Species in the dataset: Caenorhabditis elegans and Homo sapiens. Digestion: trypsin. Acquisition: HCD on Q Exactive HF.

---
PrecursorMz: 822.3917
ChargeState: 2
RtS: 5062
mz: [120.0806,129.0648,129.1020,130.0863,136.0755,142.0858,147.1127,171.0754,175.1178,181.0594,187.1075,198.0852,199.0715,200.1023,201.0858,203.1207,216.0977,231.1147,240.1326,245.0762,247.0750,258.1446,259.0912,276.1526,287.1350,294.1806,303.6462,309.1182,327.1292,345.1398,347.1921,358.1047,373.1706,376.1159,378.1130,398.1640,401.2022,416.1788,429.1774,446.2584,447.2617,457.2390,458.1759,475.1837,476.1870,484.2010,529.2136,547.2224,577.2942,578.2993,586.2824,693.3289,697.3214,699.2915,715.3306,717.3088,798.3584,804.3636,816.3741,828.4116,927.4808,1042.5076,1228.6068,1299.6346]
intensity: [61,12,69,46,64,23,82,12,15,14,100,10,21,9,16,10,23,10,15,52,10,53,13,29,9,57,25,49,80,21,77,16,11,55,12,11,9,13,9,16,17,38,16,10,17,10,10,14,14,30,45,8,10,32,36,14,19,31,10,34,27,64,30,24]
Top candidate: ESQAK(cm)DVIEEYFK
Confidence: 75%
Identified fragments: imm(F) (120.0806), y1-H2O (129.1020), y1-NH3 (130.0863), imm(Y) (136.0755), y1 (147.1127), internal-SQ-H2O (198.0852), b2-H2O (199.0715), internal-QA (200.1023), internal-SQ (216.0977), internal-AK(cm) (258.1446), internal-EE (259.0912), internal-SQA (287.1350), y2 (294.1806), b3-H2O (327.1292), b3 (345.1398), internal-AK(cm)D (373.1706), b4-H2O (398.1640), internal-K(cm)DV (401.2022), b4 (416.1788), y3 (457.2390), y4 (586.2824), y5-H2O (697.3214), b6-H2O (699.2915), y5 (715.3306), b6 (717.3088), b7-H2O (798.3584), b7 (816.3741), y6 (828.4116), y7 (927.4808), y8 (1042.5076), y9 (1228.6068), y10 (1299.6346)